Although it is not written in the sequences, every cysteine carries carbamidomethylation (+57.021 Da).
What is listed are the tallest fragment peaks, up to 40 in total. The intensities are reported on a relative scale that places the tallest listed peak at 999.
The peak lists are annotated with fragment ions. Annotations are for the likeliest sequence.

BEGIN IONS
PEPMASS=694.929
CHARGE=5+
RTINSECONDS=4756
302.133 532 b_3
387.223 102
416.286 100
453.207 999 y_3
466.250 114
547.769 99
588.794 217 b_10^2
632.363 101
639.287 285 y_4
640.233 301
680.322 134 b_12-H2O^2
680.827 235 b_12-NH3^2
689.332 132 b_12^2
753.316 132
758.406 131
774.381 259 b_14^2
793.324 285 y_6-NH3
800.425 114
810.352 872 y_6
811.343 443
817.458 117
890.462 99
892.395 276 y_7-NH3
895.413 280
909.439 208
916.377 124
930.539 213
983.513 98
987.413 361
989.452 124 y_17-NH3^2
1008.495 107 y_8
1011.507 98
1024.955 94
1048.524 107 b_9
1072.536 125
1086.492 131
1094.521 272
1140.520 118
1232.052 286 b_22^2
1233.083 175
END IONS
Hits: {"SVDIPHHYVQNSVAYIGTHDNDVVNGWYDR": 0.90}
Modified residues: none; Elemental formula: C154H220N44O49; Calculated monoisotopic mass: 3469.6076 Da; Backbone bonds with an ion: 9 of 29; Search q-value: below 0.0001; Protein: 4-alpha-glucanotransferase (malQ, A0AAX1K2T7); Taxon: Streptococcus mutans; Precursor neutral mass: 3469.609 Da

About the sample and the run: The sample material stems from Streptococcus mutans serotype C. Experimental condition: material: cytoplasmic membrane; medium: Terleckyj defined medium; genotype: srtA deletion. Proteins were subjected to digestion with trypsin. Acquired on Q Exactive HF.